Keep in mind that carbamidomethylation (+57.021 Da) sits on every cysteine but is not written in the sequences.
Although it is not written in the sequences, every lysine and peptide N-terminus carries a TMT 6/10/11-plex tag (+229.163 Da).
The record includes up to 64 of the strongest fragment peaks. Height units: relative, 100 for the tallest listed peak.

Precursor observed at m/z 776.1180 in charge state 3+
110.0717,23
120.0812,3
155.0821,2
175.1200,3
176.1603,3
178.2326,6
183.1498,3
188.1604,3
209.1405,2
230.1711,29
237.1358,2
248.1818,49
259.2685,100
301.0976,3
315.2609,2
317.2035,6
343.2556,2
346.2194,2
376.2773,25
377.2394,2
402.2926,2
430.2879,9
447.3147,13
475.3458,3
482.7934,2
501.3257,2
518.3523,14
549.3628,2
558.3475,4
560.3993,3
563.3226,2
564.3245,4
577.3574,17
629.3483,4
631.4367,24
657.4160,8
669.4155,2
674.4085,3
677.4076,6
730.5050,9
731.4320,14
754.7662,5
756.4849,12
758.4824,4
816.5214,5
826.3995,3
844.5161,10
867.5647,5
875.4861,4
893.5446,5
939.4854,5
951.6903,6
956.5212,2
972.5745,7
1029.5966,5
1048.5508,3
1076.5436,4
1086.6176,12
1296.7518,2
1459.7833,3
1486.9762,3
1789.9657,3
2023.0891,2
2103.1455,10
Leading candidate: SIFPGIQGGPLM(+31.99)HVIAAK
Estimated confidence: 0.90
Modified residues: dioxidation on M12; Explained intensity: 45%; Bond coverage: 16 of 17; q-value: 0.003; Taxon: Bacillus subtilis; Neutral mass: 2325.332 Da; Order not shown by the fragments: P10-L11
Fragment assignments: immonium H 110.0717, immonium F 120.0812, intact tag 230.1711, b1 317.2035, y1 376.2773, a2 402.2926, b2 430.2879, y2 447.3147, y3-NH3 501.3257, y3 518.3523, a3 549.3628, b3 577.3574, y4 631.4367, b4 674.4085, y5 730.5050, b5 731.4320, a6 816.5214, b6 844.5161, y6 867.5647, b7 972.5745, b8 1029.5966, b9 1086.6176, b11 1296.7518, b12 1459.7833

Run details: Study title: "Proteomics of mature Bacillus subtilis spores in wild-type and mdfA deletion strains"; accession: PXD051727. This one is from Bacillus subtilis PY79. Recorded for this sample: strain: PY79; material: mature spores; extract: high pH reversed-phase peptide fraction; fraction: 8. Protease: trypsin. The measurements were made on Orbitrap Fusion.